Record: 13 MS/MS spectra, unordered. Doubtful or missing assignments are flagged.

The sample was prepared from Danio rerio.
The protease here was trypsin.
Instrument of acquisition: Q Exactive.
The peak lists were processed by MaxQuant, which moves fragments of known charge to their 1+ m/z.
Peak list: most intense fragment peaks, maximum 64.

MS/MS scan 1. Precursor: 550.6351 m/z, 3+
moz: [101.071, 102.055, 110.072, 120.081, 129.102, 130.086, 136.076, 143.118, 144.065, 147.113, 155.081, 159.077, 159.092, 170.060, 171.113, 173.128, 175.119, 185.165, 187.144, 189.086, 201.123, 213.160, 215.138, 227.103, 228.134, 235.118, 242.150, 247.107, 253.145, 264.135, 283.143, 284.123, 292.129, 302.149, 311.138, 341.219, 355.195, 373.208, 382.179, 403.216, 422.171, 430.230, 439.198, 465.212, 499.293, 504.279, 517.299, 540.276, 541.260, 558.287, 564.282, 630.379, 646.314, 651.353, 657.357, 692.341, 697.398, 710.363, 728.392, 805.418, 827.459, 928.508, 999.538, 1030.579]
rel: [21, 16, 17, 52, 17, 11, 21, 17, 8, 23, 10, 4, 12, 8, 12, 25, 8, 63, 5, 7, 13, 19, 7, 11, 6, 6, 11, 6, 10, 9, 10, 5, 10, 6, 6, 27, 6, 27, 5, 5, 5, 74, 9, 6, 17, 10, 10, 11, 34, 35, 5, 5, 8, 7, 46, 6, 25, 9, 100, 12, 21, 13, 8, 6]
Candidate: VIQYFATVAVQGPEK - almost certain
Assigned peaks: 147.113 = y1, 373.208 = y3, 430.230 = y4, 558.287 = y5, 657.357 = y6, 728.392 = y7, 827.459 = y8, 928.508 = y9, 999.538 = y10, 213.160 = b2, 341.219 = b3, 504.279 = b4, 651.353 = b5, 129.102 = y1-H2O, 130.086 = y1-NH3, 355.195 = y3-H2O, 540.276 = y5-H2O, 541.260 = y5-NH3, 710.363 = y13-H2O^2, 805.418 = b7-H2O, 185.165 = a2, 143.118 = int(VA-CO), 155.081 = int(GP), 171.113 = int(VA), 173.128 = int(TV-CO), 201.123 = int(TV), 227.103 = int(PE), 228.134 = int(VQ), 242.150 = int(IQ), 264.135 = int(QY-CO), 283.143 = int(YF-CO), 284.123 = int(GPE), 292.129 = int(QY), 311.138 = int(YF), 382.179 = int(YFA), 439.198 = int(QYF), 101.071 = imm Q, 102.055 = imm E, 120.081 = imm F, 136.076 = imm Y

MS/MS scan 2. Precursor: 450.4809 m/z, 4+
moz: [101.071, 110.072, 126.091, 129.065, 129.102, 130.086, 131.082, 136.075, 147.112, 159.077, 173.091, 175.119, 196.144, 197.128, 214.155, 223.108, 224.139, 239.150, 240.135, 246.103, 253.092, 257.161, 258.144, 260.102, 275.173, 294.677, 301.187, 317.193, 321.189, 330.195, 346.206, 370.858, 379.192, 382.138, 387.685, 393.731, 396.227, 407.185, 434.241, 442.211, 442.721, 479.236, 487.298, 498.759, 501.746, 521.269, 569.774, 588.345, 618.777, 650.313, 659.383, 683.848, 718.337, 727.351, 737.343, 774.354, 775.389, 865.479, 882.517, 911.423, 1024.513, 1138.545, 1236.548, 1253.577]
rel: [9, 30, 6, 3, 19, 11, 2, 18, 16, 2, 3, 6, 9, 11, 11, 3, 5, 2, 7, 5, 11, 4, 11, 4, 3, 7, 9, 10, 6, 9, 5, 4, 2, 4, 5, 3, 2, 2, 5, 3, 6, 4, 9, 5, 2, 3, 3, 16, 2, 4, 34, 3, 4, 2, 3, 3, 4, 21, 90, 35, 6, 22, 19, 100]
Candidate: HDEHVRHINDLSAQK - almost certain
Assigned peaks: 147.112 = y1, 275.173 = y2, 346.206 = y3, 775.389 = y7, 253.092 = b2, 382.138 = b3, 260.102 = b4^2, 774.354 = b6, 387.685 = b6^2, 911.423 = b7, 1024.513 = b8, 1138.545 = b9, 569.774 = b9^2, 1253.577 = b10, 727.351 = b12^2, 129.102 = y1-H2O, 130.086 = y1-NH3, 257.161 = y2-H2O, 258.144 = y2-NH3, 379.192 = y7-H2O^2, 1236.548 = b10-NH3, 618.777 = b10-NH3^2, 718.337 = b12-H2O^2, 131.082 = int(SA-CO), 159.077 = int(SA), 101.071 = imm Q, 110.072 = imm H

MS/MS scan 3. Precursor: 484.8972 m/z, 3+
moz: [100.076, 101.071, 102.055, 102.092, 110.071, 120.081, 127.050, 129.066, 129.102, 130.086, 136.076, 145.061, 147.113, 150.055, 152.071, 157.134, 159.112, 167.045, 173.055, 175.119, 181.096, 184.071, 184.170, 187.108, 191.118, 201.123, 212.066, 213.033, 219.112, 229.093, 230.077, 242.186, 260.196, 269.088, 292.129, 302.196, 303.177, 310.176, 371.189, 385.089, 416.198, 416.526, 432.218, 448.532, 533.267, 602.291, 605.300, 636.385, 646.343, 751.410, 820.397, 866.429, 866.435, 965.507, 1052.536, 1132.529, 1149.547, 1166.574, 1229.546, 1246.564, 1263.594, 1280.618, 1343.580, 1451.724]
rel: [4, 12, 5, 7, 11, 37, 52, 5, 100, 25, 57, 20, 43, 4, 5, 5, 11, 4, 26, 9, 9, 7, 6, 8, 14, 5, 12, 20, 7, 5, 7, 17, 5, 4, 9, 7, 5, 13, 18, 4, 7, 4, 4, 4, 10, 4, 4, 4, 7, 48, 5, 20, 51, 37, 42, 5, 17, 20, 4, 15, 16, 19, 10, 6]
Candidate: GDNNSVDDRGLYK - almost certain
Assigned peaks: 147.113 = y1, 310.176 = y2, 636.385 = y5, 751.410 = y6, 866.435 = y7, 965.507 = y8, 1052.536 = y9, 1166.574 = y10, 1280.618 = y11, 173.055 = b2, 129.102 = y1-H2O, 130.086 = y1-NH3, 1149.547 = y10-NH3, 1263.594 = y11-NH3, 269.088 = b3-H2O, 145.061 = a2, 159.112 = int(SV-CO), 187.108 = int(SV), 229.093 = int(NN), 230.077 = int(DN), 136.076 = imm Y

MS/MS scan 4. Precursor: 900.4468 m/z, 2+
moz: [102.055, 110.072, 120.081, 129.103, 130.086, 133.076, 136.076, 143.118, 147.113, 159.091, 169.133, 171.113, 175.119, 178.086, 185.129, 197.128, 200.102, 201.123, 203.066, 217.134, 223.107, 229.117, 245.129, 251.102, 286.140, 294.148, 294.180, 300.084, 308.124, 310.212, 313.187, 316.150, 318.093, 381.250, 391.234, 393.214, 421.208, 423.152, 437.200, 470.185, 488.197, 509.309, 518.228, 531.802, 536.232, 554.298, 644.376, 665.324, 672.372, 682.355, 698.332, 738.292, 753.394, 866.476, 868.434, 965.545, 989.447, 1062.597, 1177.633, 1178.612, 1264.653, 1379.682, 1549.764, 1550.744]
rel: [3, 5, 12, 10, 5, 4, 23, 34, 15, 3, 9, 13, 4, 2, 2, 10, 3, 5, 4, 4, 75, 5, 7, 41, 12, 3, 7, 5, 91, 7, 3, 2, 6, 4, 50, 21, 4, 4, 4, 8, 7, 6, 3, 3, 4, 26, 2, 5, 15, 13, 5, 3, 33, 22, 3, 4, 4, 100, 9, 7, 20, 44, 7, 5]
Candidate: SYGIDSDPVLAQYPFK - almost certain
Assigned peaks: 147.113 = y1, 294.180 = y2, 391.234 = y3, 554.298 = y4, 682.355 = y5, 753.394 = y6, 866.476 = y7, 965.545 = y8, 1062.597 = y9, 531.802 = y9^2, 1177.633 = y10, 1264.653 = y11, 1379.682 = y12, 251.102 = b2, 308.124 = b3, 421.208 = b4, 536.232 = b5, 738.292 = b7, 129.103 = y1-H2O, 130.086 = y1-NH3, 665.324 = y5-NH3, 518.228 = b5-H2O, 223.107 = a2, 393.214 = a4, 143.118 = int(GI-CO), 169.133 = int(PV-CO), 171.113 = int(GI), 185.129 = int(LA), 197.128 = int(PV), 200.102 = int(AQ), 201.123 = int(ID-CO), 203.066 = int(DS), 217.134 = int(PF-CO), 229.117 = int(ID), 245.129 = int(PF), 286.140 = int(GID), 300.084 = int(DSD-H2O), 310.212 = int(PVL), 313.187 = int(LAQ), 316.150 = int(IDS), 318.093 = int(DSD), 381.250 = int(PVLA), 509.309 = int(PVLAQ), 672.372 = int(PVLAQY), 120.081 = imm F, 136.076 = imm Y

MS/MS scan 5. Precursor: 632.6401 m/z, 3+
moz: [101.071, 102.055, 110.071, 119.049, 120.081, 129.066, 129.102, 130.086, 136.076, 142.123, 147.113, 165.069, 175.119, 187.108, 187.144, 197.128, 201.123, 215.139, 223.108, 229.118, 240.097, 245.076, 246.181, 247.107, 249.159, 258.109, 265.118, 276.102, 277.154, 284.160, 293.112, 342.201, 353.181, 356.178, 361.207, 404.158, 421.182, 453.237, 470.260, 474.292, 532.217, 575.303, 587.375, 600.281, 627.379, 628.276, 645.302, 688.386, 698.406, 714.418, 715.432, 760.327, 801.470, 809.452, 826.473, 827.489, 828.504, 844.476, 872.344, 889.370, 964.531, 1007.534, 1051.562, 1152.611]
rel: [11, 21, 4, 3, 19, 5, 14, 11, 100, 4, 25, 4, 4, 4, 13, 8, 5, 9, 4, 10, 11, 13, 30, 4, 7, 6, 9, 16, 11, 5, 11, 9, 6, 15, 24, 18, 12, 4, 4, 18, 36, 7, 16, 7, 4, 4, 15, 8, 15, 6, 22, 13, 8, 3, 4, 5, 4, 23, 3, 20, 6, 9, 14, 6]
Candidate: M(+15.99)QQQLDEYEQLLDVK - almost certain
Assigned peaks: 147.113 = y1, 246.181 = y2, 361.207 = y3, 474.292 = y4, 587.375 = y5, 715.432 = y6, 844.476 = y7, 1007.534 = y8, 276.102 = b2, 404.158 = b3, 532.217 = b4, 645.302 = b5, 760.327 = b6, 889.370 = b7, 129.102 = y1-H2O, 130.086 = y1-NH3, 698.406 = y6-NH3, 628.276 = b5-NH3, 872.344 = b7-NH3, 201.123 = int(LD-CO), 229.118 = int(LD), 240.097 = int(EQ-H2O), 245.076 = int(DE), 258.109 = int(EQ), 265.118 = int(EY-CO), 293.112 = int(EY), 342.201 = int(LLD), 470.260 = int(QLLD), 101.071 = imm Q, 102.055 = imm E, 136.076 = imm Y

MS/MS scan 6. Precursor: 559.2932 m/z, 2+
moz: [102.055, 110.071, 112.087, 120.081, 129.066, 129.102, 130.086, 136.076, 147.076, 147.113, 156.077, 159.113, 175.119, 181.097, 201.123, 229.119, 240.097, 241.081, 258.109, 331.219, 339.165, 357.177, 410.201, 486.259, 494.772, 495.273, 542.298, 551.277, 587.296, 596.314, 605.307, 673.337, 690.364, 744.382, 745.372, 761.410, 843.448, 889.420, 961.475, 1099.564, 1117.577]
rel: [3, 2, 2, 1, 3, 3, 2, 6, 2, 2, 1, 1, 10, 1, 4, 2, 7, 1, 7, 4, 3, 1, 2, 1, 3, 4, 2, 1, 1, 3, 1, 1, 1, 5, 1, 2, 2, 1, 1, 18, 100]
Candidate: EQVAMVERR - almost certain
Assigned peaks: 175.119 = y1, 331.219 = y2, 761.410 = y6, 494.772 = y8^2, 258.109 = b2, 357.177 = b3, 744.382 = y6-NH3, 843.448 = y7-NH3, 486.259 = y8-NH3^2, 240.097 = b2-H2O, 241.081 = b2-NH3, 339.165 = b3-H2O, 410.201 = b4-H2O, 102.055 = a1, 1117.577 = p, 112.087 = imm R-NH3, 495.273 = y8^2 iso1

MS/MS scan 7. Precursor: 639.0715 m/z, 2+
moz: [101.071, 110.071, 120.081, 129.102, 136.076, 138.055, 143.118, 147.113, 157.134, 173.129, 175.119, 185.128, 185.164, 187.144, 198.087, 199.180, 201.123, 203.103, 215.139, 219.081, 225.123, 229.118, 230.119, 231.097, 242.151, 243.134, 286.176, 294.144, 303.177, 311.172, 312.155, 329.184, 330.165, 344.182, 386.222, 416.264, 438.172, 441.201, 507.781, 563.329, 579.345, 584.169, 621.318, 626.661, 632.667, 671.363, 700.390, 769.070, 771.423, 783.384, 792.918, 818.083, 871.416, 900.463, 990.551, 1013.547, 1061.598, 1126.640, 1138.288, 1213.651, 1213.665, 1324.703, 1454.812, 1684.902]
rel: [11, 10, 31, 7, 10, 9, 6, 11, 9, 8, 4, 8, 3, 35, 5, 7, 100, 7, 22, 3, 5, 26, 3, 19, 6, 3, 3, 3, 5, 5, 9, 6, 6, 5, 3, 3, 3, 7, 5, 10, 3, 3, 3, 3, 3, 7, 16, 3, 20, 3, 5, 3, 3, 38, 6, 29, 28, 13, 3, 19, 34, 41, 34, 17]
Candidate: unidentified

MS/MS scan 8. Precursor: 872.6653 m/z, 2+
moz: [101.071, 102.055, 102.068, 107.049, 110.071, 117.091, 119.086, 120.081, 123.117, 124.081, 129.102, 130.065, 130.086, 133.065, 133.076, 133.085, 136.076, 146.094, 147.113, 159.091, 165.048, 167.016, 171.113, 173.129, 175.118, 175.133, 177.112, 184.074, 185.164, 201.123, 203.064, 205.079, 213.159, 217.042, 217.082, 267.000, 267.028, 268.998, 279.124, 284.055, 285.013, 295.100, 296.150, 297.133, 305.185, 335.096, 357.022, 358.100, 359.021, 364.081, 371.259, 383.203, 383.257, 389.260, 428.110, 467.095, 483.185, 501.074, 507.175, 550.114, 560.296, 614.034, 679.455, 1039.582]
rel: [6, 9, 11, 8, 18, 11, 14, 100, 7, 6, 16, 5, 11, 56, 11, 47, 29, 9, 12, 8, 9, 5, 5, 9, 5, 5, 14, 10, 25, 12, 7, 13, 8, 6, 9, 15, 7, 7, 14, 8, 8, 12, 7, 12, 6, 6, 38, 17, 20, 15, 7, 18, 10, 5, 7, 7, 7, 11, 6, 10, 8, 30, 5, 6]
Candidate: none found

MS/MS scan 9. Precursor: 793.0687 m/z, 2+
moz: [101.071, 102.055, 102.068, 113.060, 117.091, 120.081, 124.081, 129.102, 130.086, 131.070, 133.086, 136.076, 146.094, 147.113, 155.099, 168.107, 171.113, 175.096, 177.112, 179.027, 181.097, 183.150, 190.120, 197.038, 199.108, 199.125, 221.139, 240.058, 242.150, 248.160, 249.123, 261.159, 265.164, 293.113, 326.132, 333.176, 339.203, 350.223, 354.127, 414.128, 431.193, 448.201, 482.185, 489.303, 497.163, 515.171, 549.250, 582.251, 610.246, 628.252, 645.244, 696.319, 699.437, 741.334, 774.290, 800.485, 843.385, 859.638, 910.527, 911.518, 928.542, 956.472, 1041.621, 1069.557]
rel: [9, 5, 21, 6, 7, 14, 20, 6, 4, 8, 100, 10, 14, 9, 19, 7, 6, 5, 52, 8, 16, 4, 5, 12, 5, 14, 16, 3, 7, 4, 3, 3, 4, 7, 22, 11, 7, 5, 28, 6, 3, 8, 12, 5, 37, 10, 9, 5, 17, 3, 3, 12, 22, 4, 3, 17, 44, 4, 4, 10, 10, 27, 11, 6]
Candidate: unidentified

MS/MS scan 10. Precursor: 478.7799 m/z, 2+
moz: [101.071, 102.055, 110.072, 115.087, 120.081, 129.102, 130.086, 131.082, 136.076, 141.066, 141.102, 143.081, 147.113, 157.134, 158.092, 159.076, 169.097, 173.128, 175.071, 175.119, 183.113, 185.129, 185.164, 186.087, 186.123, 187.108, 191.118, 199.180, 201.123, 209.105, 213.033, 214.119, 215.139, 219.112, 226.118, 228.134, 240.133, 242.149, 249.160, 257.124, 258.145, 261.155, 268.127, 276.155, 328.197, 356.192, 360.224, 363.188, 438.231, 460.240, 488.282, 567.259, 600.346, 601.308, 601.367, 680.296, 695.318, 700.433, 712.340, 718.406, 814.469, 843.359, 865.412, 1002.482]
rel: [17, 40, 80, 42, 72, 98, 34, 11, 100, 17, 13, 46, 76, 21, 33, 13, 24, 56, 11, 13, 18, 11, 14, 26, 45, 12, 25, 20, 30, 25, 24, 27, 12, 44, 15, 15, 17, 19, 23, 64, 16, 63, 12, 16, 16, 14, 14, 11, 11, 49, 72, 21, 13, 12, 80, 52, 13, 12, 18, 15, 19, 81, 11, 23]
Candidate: unknown

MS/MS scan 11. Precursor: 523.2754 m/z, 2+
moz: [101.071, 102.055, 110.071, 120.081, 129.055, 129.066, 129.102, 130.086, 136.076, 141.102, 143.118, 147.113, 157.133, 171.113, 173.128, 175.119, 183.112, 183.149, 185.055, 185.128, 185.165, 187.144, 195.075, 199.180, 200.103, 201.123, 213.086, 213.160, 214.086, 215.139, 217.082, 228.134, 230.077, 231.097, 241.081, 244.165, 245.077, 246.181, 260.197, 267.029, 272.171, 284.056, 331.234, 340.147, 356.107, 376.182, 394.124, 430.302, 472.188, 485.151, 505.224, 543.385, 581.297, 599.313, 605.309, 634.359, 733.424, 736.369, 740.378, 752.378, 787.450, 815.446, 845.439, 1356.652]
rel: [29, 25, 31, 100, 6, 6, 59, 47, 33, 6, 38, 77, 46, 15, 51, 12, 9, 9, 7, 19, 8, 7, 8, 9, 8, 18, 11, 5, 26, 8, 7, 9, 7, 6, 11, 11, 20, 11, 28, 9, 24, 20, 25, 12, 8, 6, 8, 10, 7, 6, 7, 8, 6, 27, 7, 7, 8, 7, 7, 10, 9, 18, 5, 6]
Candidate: EEDELVALK - almost certain
Assigned peaks: 147.113 = y1, 260.197 = y2, 331.234 = y3, 430.302 = y4, 543.385 = y5, 787.450 = y7, 129.102 = y1-H2O, 130.086 = y1-NH3, 241.081 = b2-H2O, 356.107 = b3-H2O, 485.151 = b4-H2O, 102.055 = a1, 231.097 = a2

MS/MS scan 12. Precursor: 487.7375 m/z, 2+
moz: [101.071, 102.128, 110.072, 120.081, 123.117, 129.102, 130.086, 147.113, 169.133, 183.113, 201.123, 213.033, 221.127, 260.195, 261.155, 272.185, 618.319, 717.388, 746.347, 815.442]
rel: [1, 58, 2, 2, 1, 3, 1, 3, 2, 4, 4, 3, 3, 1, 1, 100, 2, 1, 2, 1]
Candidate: no peptide assigned

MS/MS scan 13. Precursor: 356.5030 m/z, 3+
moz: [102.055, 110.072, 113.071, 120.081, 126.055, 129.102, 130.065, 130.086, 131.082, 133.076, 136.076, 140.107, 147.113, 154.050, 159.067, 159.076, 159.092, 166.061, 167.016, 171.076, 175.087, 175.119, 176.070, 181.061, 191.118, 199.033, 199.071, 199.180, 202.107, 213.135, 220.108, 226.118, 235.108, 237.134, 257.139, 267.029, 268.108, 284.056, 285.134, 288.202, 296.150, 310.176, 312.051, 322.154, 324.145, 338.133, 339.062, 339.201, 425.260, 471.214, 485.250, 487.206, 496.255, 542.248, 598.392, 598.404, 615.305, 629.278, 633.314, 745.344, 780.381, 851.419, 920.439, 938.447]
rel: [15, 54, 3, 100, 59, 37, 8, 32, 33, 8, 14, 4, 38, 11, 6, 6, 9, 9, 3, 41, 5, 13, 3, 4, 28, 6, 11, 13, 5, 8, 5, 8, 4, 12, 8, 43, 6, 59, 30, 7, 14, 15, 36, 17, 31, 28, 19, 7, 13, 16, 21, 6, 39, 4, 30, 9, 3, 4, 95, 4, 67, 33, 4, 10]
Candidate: ESAFHWYK - almost certain
Assigned peaks: 147.113 = y1, 310.176 = y2, 496.255 = y3, 633.314 = y4, 780.381 = y5, 851.419 = y6, 938.447 = y7, 129.102 = y1-H2O, 130.086 = y1-NH3, 615.305 = y4-H2O, 920.439 = y7-H2O, 199.071 = b2-H2O, 102.055 = a1, 131.082 = int(SA-CO), 159.076 = int(SA), 257.139 = int(FH-CO), 285.134 = int(FH), 296.150 = int(HW-CO), 324.145 = int(HW), 471.214 = int(FHW), 487.206 = int(HWY), 542.248 = int(AFHW), 110.072 = imm H, 120.081 = imm F, 136.076 = imm Y, 159.092 = imm W